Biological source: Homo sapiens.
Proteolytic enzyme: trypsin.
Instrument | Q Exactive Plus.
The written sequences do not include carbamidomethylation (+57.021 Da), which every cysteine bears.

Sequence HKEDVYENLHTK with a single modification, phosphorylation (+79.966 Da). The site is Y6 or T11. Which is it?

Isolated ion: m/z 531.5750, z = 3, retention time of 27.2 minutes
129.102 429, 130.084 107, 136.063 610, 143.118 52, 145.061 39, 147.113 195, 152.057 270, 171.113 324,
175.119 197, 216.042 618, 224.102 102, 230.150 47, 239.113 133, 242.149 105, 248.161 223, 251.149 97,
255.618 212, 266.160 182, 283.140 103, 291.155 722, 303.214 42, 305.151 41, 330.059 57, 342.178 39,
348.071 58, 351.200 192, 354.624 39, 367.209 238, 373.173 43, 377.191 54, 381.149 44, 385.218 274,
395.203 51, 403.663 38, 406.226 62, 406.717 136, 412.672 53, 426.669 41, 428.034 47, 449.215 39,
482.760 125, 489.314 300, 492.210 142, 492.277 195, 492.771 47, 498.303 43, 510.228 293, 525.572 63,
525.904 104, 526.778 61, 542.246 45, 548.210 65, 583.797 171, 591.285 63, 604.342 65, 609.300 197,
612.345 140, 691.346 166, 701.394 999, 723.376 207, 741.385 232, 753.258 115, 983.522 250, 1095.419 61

With the modification on Y6 there is a fit to y2 at 248.161, y3 at 385.218 and y6 at 741.385; with it on T11 there is not. The modified residue is Y6: HKEDVY[Phospho]ENLHTK.

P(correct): 99%
Ions assigned:
- y1, 147.113
- y2, 248.161
- y3, 385.218
- y4, 498.303
- y5, 612.345
- y6, 741.385
- y8++, 542.246
- b2, 266.160
- b3, 395.203
- b4, 510.228
- b4++, 255.618
- b5, 609.300
- b5++, 305.151
- b6++, 426.669
- b8, 1095.419
- b8++, 548.210
- y1-H2O, 129.102
- y1-NH3, 130.084
- y2-H2O, 230.150
- y6-H2O, 723.376
- b3-H2O, 377.191
- b5-H2O, 591.285
- a3, 367.209
- precursor-H2O+++, 525.572
- precursor-NH3+++, 525.904
- internal-KED, 373.173
- imm Y(ph), 216.042